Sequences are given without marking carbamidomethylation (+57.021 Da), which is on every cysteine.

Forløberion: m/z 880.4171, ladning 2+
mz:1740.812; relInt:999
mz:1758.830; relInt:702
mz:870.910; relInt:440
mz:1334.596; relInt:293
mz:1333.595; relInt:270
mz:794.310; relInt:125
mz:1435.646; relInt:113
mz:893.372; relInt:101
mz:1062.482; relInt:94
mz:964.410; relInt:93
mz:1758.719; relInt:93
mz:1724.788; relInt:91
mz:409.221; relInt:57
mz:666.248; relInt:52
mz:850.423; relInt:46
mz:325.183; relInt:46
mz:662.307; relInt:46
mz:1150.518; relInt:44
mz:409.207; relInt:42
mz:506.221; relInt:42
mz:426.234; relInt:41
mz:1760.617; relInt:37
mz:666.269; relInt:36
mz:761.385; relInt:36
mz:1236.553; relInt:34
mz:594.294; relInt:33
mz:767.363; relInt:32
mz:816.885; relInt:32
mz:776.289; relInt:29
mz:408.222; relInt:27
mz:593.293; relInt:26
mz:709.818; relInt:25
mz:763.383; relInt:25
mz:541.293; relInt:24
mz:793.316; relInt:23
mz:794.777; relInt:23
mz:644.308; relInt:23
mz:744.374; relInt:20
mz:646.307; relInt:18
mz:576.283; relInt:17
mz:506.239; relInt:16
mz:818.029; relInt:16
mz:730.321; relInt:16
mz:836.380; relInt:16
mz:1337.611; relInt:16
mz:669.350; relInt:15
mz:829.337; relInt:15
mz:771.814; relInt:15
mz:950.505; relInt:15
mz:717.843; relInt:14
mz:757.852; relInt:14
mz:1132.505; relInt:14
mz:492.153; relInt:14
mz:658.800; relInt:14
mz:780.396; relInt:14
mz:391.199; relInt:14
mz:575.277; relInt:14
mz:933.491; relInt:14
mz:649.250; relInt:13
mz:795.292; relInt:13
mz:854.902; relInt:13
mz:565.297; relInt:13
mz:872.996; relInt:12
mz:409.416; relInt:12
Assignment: QPVTPSSVAVQCSEDR - secure
Elemental formula: C71H118N22O28S | Error: -0.6 ppm | Share of listed intensity explained: 26% | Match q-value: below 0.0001 | Neutral mass: 1758.820 Da | Order not shown by the fragments: Q1-V3, P5-S6, S7-V8, S13-R16
Interpreted peaks:
325.183  b3
408.222  b4-H2O
409.207  b4-NH3
426.234  b4
506.221  y4
541.293  int. PSSVAV
593.293  b6-NH3
658.800  y12-H2O 2+
666.248  y5
709.818  y13-NH3 2+
776.289  y6-H2O
794.310  y6
850.423  b9-NH3
893.372  y7
964.410  y8
1132.505  y10-H2O
1150.518  y10
1334.596  y12
1435.646  y13

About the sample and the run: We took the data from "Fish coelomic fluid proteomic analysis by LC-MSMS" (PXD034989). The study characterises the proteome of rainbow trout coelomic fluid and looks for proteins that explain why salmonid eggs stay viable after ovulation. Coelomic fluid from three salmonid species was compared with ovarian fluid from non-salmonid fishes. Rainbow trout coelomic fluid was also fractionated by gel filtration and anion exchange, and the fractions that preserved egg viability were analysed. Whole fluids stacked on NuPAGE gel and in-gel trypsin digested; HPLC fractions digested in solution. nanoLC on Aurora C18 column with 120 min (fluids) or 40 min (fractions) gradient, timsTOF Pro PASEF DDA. Peptides were produced with trypsin as the protease. The spectra were recorded on timsTOF Pro.